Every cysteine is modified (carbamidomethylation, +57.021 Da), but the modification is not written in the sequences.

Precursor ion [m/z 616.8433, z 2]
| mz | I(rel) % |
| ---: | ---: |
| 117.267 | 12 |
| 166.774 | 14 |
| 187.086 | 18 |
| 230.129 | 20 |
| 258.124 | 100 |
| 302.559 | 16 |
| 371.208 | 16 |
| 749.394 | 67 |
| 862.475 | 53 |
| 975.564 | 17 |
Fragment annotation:
y7: 749.394
y8: 862.475
y9: 975.564
b2: 258.124
b3: 371.208
a2: 230.129
Call: AWIIGGAEIFR - high
Mods: none | Calculated monoisotopic mass: 1231.6713 Da | Bonds covered: 3 of 10 | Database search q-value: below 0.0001 | Precursor neutral mass: 1231.672 Da | Stretches of unproven order: A1-W2, G5-R11

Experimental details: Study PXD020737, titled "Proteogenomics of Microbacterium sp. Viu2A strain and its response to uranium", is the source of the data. The material is from Microbacterium sp. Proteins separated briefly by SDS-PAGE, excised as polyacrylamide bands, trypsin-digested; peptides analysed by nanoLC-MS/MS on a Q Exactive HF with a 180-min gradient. Sample conditions: strain: Viu2A. Digestion protease: trypsin. Instrument used: Q Exactive HF.